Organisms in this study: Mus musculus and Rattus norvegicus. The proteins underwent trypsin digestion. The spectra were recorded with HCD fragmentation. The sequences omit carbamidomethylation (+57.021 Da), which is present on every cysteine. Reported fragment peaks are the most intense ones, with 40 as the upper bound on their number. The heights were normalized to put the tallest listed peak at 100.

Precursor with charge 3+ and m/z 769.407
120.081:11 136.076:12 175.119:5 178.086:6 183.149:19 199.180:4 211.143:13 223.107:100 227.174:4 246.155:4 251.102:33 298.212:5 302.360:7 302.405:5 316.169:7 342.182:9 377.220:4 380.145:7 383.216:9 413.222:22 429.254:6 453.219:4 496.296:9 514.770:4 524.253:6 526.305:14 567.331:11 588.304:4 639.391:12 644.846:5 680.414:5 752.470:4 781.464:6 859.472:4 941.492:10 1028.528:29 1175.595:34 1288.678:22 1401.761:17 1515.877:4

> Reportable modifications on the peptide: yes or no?
Negative.

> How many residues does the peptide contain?
Its length is 20 residues.

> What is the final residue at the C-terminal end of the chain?
Arginine (R).

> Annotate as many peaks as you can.
a(2) at 223.107, y(10) at 1175.595, b(2) at 251.102, y(9) at 1028.528, y(11) at 1288.678, int(PIMA) at 413.222, int(PI-28) at 183.149, y(12) at 1401.761, int(PIMAI) at 526.305, int(PI) at 211.143, int(PIMAIL) at 639.391, Y immonium at 136.076, F immonium at 120.081, y(5) at 567.331, y(8) at 941.492, y(3) at 383.216, y(4) at 496.296, int(PIM) at 342.182, int(IMA) at 316.169, b(3) at 380.145, y(7) at 781.464, int(IMAI) at 429.254, y(6) at 680.414, y(1) at 175.119, y(11)^2 at 644.846, int(AIL) at 298.212, int(IL-28) at 199.180, y(2) at 246.155, int(IL) at 227.174, y(10)^2 at 588.304, y(9)^2 at 514.770

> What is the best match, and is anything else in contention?
  SYEPIMAILLFSCTLALHAR (confident, 99%)